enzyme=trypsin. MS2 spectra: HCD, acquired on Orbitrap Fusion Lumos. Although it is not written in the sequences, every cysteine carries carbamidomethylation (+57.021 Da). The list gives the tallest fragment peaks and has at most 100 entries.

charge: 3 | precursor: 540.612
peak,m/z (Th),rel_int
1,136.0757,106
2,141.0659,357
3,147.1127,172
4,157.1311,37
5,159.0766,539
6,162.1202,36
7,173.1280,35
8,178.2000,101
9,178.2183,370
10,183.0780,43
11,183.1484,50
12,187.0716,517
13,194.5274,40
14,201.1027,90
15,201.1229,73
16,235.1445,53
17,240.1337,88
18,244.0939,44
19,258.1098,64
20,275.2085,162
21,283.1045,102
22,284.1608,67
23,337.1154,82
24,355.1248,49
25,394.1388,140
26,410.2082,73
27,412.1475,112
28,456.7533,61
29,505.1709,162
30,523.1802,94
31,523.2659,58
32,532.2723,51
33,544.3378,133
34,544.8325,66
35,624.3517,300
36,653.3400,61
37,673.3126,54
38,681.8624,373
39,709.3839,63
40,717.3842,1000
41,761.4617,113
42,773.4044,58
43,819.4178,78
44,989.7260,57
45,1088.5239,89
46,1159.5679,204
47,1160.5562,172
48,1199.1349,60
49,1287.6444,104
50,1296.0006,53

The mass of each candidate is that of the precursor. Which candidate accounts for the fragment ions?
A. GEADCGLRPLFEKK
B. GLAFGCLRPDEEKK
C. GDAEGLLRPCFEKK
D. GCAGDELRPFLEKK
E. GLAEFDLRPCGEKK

Choose A, GEADCGLRPLFEKK. Number of matched b and y ions: 10 for A, 3 for B, 5 for C, 4 for D and 4 for E.

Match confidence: firm
Peak assignments: 717.3842 -> y12^2; 159.0766 -> a2; 187.0716 -> b2; 681.8624 -> y11^2; 624.3517 -> y10^2; 147.1127 -> y1; 275.2085 -> y2; 544.3378 -> y9^2; 761.4617 -> y6; 258.1098 -> b3; 773.4044 -> y13-NH3^2; 673.3126 -> b12^2; 355.1248 -> b4-H2O